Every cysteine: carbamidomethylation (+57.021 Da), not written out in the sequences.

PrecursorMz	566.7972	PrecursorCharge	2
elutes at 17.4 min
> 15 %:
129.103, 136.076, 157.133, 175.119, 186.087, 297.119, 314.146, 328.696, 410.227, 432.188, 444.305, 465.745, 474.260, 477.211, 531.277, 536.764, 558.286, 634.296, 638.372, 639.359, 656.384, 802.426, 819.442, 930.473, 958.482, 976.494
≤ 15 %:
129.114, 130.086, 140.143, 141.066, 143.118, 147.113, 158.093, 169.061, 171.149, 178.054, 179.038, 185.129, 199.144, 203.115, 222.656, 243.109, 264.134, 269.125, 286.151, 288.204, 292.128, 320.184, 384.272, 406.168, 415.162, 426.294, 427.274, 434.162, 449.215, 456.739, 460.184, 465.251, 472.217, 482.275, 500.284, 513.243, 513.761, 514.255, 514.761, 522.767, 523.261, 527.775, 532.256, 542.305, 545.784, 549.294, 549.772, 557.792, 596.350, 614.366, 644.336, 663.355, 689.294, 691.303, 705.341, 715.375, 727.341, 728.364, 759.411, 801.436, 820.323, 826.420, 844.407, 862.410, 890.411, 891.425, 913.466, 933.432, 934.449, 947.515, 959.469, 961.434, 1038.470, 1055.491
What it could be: {"ANQYPDLRR": "99%"}
Molecular formula: C48H77N17O15
Error: +1.2 ppm
Share of listed intensity explained: 65%
Bonds covered: 6 of 8
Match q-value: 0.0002
Measured neutral mass: 1131.580 Da
Order not shown by the fragments: P5-D6, L7-R8
Fragment assignments:
y1 +R	175.12
y3 +LR	444.31
y5 +PD	656.38
y5 2+	328.70
y6 +Y	819.44
y6 2+	410.23
y7 +Q	947.52
y7 2+	474.26
y8 2+ +N	531.28
b2 +AN	186.09
b3 +Q	314.15
b4 +Y	477.21
b6 +PD	689.29
b8 +LR	958.48
y3-H2O	426.29
y3-NH3	427.27
y4-NH3	542.31
y5-H2O	638.37
y5-NH3	639.36
y5-NH3 2+	320.18
y6-H2O	801.44
y6-NH3	802.43
y7-NH3	930.47
y7-H2O 2+	465.25
y7-NH3 2+	465.75
y8-NH3 2+	522.77
b2-NH3	169.06
b3-NH3	297.12
b4-NH3	460.18
a2	158.09
a3	286.15
a4	449.22
precursor-H2O 2+	557.79
precursor-NH3 2+	558.29
internal-NQ	243.11
internal-QY-CO	264.13
internal-QY	292.13
internal-PDLR	482.28
imm(R)	129.11
imm(Y)	136.08

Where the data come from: The digest was prepared with trypsin. Fragmentation was carried out by HCD, with LTQ Orbitrap Elite as the instrument.